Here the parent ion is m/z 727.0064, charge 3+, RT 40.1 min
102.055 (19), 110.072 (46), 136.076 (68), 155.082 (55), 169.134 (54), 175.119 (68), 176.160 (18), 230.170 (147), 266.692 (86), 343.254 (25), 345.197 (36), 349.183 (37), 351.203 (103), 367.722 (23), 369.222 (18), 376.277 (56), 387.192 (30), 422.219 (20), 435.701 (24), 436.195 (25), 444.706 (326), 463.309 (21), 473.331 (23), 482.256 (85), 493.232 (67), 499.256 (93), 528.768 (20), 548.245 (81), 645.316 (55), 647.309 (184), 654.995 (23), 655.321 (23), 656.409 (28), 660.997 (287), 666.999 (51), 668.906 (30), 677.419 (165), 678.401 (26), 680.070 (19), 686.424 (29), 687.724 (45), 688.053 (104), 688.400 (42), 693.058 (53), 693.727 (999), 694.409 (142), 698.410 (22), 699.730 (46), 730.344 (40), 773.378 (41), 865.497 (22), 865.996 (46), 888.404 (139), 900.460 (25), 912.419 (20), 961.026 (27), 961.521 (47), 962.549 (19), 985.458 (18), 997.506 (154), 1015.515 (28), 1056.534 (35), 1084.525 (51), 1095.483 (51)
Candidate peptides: {"[TMT6plex]-DHYQDPVPGIT[Phospho]PSSSNR": "98%"}
Error: +1.3 ppm; Bond coverage: 9 of 16; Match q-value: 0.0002
Fragment assignments: y1 at 175.119; y6 at 647.309; y10 at 1095.483; y10^2 at 548.245; b1 at 345.197; b2 at 482.256; b3 at 645.316; b4 at 773.378; b4^2 at 387.192; b5 at 888.404; b5^2 at 444.706; b6 at 985.458; b6^2 at 493.232; b7 at 1084.525; y7-H3PO4 at 730.344; y8-H3PO4^2 at 422.219; y9-H3PO4 at 900.460; y10-H3PO4 at 997.506; y10-H3PO4^2 at 499.256; b5-H2O^2 at 435.701; b5-NH3^2 at 436.195; a7 at 1056.534; int. PVPG at 351.203; imm H at 110.072; imm Y at 136.076; intact tag at 230.170

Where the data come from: Sample source (organism): Mus musculus. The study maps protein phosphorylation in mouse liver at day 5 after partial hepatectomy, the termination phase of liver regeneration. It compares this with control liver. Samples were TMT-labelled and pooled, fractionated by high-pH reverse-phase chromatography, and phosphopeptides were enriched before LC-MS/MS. The sample: material: liver; extract: phosphopeptides (IMAC enrichment). Peptides were produced with trypsin as the protease. Instrument and fragmentation method: Q Exactive Plus, HCD.